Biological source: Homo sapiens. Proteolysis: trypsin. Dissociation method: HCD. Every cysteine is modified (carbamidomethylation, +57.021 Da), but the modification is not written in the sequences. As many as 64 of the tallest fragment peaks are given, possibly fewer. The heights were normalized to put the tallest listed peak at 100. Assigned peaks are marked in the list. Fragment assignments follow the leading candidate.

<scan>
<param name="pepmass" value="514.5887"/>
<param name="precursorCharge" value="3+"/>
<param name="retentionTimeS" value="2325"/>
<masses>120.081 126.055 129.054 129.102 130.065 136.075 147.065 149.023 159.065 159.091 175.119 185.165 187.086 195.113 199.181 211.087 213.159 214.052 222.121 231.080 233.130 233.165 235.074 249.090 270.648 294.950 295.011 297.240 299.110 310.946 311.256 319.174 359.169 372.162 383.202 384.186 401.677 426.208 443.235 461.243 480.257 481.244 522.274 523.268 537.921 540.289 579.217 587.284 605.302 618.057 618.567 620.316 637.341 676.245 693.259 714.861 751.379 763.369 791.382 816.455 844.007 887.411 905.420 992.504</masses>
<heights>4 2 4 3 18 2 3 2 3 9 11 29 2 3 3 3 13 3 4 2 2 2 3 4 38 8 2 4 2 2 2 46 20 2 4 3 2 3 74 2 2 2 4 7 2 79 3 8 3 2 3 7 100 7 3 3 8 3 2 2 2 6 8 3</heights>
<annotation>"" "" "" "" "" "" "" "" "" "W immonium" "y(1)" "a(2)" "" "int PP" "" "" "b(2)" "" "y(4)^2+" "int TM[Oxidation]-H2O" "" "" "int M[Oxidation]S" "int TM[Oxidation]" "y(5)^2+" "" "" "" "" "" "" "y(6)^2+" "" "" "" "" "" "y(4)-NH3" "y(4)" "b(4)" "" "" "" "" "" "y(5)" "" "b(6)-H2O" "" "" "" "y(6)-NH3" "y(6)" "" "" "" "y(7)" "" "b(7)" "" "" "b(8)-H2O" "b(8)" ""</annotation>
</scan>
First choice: VLTM[Oxidation]SGWNPPPGNR (secure, 99%)
Modified residues: oxidation on M4; Molecular formula: C67H104N20O20S; Monoisotopic mass: 1540.7456 Da; Mass error: -0.9 ppm; Matched intensity: 74%; Source protein: Clustered mitochondria protein homolog (CLUH, O75153); Protein positions: 217-230; Organism: Homo sapiens; Measured neutral mass: 1540.744 Da